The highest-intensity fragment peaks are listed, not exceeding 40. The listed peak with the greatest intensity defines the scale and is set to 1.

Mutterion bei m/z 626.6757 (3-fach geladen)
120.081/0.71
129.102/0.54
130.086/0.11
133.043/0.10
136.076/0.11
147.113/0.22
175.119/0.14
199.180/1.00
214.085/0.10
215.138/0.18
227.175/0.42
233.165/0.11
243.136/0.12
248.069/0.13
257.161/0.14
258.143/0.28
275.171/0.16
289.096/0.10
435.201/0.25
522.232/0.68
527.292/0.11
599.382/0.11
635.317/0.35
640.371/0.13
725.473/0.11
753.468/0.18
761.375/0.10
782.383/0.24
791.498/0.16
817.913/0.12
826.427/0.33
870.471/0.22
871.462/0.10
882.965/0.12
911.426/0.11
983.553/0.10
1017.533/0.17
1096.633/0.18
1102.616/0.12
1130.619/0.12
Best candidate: LLLQRELTEFLSC[Carbamidomethyl]QK
Est. probability: 0.99
Calculated mass: 1877.0081 Da; Stretches of unproven order: L3-T8
Ions assigned: 199.180 a2 | 120.081 imm F | 522.232 y4 | 129.102 y1-H2O | 227.175 b2 | 635.317 y5 | 826.427 y13++ | 258.143 y2-NH3 | 435.201 y3 | 782.383 y6 | 147.113 y1 | 215.138 internal LT | 1096.633 b9 | 275.171 y2 | 257.161 y2-H2O | 248.069 internal SC[Carbamidomethyl] | 882.965 y14++ | 817.913 y13-NH3++ | 243.136 internal EL | 527.292 internal LQRE | 130.086 y1-NH3 | 911.426 y7 | 289.096 internal C[Carbamidomethyl]Q | 133.043 imm C(cam) | 761.375 y12-NH3++

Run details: Experimental condition: run type: standard. Fragmentation: HCD. Origin: chemical peptide synthesis.